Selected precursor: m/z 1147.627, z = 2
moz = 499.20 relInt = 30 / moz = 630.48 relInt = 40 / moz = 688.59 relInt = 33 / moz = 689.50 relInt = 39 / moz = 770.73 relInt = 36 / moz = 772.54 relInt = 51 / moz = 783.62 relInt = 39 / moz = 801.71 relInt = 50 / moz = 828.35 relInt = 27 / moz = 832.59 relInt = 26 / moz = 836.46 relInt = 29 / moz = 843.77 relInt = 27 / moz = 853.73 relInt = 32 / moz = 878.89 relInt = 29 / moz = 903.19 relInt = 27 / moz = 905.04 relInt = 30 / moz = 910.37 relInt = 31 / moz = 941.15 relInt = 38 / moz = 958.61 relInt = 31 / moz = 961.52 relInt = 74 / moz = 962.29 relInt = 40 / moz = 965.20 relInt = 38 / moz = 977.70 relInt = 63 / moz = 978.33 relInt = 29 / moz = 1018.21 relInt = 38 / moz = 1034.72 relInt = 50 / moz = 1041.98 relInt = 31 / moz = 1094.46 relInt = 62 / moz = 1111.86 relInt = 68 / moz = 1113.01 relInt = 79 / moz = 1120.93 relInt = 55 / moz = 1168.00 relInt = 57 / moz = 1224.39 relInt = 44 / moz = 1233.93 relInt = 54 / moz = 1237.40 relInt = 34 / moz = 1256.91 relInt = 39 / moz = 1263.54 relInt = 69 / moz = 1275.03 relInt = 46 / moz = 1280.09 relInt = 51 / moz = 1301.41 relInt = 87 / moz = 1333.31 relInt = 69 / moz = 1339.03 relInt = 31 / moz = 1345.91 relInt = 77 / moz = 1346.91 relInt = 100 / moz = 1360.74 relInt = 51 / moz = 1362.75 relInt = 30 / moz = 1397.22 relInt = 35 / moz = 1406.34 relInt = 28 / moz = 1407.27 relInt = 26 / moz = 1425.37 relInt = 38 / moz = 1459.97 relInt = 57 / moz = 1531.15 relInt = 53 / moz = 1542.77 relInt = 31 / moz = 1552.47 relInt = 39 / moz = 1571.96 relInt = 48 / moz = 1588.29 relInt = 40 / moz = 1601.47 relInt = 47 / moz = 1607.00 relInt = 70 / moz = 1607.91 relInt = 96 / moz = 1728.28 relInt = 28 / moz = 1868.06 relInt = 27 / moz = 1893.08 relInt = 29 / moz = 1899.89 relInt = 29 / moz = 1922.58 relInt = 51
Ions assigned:
1346.91: b13-H2O
1345.91: y12
1607.00: b15
977.70: y18++
1120.93: b11
1233.93: b12
801.71: y7
1571.96: y14
688.59: y6
836.46: b8
1893.08: a18
Match: [Acetyl]-NLAGPVEIIGNIMEISNLLNK
Confidence in the match: 40%

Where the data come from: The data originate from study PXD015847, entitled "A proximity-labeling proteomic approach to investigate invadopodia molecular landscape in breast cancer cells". The biological material was derived from Homo sapiens. Digest: trypsin. The measurements were made on LTQ Orbitrap Velos. Fragment masses are of low resolution, good to about 0.5 m/z.